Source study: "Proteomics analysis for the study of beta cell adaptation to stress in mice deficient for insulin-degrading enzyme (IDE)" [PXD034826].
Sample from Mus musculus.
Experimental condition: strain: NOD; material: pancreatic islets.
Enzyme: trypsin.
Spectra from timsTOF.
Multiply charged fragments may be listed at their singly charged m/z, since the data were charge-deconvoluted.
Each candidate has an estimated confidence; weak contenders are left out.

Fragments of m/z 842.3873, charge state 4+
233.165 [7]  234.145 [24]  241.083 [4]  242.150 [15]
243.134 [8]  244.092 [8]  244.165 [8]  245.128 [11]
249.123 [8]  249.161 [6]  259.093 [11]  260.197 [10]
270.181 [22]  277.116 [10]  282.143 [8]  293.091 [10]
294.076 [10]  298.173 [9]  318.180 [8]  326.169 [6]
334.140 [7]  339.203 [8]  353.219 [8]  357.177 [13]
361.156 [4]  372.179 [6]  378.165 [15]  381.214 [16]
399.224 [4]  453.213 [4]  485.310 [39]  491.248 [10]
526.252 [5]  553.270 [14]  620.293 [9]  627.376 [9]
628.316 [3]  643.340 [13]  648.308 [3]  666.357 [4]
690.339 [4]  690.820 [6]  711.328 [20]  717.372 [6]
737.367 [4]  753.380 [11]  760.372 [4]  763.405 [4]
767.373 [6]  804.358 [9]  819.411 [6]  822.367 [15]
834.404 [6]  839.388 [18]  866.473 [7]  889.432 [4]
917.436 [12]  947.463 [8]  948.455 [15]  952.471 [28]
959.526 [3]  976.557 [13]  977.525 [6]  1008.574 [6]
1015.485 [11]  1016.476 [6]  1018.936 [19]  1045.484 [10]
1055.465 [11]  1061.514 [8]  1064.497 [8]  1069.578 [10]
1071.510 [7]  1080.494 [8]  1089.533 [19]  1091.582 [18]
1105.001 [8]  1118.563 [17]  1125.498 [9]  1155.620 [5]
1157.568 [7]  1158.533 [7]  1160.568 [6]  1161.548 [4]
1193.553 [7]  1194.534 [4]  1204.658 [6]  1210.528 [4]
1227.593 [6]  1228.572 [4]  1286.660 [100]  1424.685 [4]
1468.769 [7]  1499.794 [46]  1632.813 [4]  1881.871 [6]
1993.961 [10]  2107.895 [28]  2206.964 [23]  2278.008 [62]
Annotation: 234.145: y2 +SK, 526.252: y4 +YE, 711.328: y6 +GQ, 839.388: y7 +Q, 952.471: y8 +I, 1089.533: y9 +H, 1160.568: y10 +A, 298.173: b3 +SPL, 399.224: b4 +T, 819.411: b7 +IC[Carbamidomethyl]F, 2107.895: b19, 2206.964: b20 +V, 2278.008: b21 +A, 822.367: y7-NH3, 1071.510: y9-H2O, 381.214: b4-H2O, 270.181: a3, 242.150: AVA internal
Putative IDs: {"SPLTIC[Carbamidomethyl]FPEYTGPSAFTEAVAHIQGQYESK plus a calcium ion in place of two protons (+37.947 Da), site not determined": "40%"}
Precursor neutral mass: 3365.520 Da